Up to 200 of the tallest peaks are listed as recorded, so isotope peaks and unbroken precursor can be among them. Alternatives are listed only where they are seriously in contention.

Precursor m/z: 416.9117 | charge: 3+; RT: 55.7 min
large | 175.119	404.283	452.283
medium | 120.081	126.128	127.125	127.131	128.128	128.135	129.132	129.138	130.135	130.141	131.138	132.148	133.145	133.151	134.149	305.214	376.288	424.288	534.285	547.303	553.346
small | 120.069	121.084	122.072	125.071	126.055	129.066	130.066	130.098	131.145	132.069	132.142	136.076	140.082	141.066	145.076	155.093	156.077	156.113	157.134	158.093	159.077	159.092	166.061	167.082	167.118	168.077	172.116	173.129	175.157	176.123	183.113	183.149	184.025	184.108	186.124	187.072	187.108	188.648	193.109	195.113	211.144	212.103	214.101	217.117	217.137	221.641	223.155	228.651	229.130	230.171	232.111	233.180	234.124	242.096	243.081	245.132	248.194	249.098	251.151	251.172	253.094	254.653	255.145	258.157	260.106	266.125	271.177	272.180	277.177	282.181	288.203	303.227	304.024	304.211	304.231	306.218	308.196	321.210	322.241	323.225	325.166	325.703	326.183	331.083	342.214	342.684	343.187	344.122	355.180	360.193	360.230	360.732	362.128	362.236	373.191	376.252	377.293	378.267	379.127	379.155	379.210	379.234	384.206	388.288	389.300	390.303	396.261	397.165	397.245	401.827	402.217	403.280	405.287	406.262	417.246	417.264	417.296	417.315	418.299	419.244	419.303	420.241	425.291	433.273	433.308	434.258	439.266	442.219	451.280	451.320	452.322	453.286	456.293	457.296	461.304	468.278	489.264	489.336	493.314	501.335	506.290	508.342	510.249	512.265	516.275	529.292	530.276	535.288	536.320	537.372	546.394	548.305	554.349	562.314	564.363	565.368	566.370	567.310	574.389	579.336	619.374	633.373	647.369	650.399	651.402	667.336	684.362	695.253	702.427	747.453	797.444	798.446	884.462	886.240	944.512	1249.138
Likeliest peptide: (tmtpro)-FLHQMIR, very high
Elemental formula: C51[13C]7H94N14[15N]2O12S | Monoisotopic mass: 1247.7133 Da | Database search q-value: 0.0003 | Measured neutral mass: 1247.713 Da
Labelled peaks: 175.119 is y1, 288.203 is y2, 419.244 is y3, 547.303 is y4, 684.362 is y5, 342.684 is y5++, 797.444 is y6, 452.283 is b1, 565.368 is b2, 702.427 is b3, 158.093 is y1-NH3, 271.177 is y2-NH3, 402.217 is y3-NH3, 530.276 is y4-NH3, 667.336 is y5-NH3, 529.292 is b6-NH3++, 424.288 is a1, 537.372 is a2, 373.191 is int QMI, 379.210 is int LHQ, 397.165 is int HQM, 510.249 is int LHQM, 120.081 is F immonium, 305.214 is tag ion, 126.128 is reporter, 127.125 is reporter, 127.131 is reporter, 128.128 is reporter, 128.135 is reporter, 129.132 is reporter, 129.138 is reporter, 130.135 is reporter, 130.141 is reporter, 131.138 is reporter, 131.145 is reporter, 132.142 is reporter, 132.148 is reporter, 133.145 is reporter, 133.151 is reporter, 134.149 is reporter, 121.084 is F immonium M+1, 176.123 is y1 M+1, 272.180 is y2-NH3 M+1, 306.218 is tag ion M+1, 343.187 is y5++ M+1, 425.291 is a1 M+1, 453.286 is b1 M+1, 548.305 is y4 M+1, 566.370 is b2 M+1, 798.446 is y6 M+1
Apparently also in the isolation window: (tmtpro)-VPPPPPIAR (3+), giving 456.293 is y4, 501.335 is b2, 553.346 is y5, 650.399 is y6, 747.453 is y7

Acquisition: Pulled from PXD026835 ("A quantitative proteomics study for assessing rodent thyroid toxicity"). Species sampled: Rattus norvegicus. Sample conditions: strain: Wistar (RjHan:WI), male; material: liver; fraction: 1. The peptides result from digestion with trypsin. Recorded with HCD fragmentation (instrument: Q Exactive HF).